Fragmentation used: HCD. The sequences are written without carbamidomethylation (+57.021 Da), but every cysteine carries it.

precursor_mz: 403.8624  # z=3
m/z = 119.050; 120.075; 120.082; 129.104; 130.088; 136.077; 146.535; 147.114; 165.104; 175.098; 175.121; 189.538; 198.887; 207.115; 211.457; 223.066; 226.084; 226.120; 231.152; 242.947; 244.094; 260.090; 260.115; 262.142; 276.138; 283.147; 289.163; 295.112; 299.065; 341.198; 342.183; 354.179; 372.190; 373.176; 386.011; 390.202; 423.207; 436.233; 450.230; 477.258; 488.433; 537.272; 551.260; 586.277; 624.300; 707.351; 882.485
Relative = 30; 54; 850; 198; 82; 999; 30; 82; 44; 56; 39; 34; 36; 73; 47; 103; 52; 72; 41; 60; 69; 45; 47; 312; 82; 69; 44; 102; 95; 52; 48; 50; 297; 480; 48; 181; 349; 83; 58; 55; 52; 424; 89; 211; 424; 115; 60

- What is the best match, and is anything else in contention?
  1. KM[Oxidation]FYSFQDK [very high, 99%]

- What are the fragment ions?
  m/z 147.114: y1
m/z 262.142: y2
m/z 390.202: y3
m/z 537.272: y4
m/z 624.300: y5
m/z 276.138: b2
m/z 423.207: b3
m/z 586.277: b4
m/z 129.104: y1-H2O
m/z 130.088: y1-NH3
m/z 372.190: y3-H2O
m/z 373.176: y3-NH3
m/z 244.094: QD internal
m/z 295.112: M[Oxidation]F internal
m/z 120.082: F immonium
m/z 136.077: Y immonium

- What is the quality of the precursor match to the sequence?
  The error is +9.7 ppm, given a calculated m/z of 403.8585.

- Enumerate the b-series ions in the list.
  b2, b3 and b4.

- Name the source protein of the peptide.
  Serine/threonine-protein kinase 38 (STK38, Q15208), residues 151 to 159 (other genes whose proteins hold it: 1).

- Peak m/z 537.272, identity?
  m/z 537.272 corresponds to y4, i.e. the last 4 residues (FQDK), charge 1+.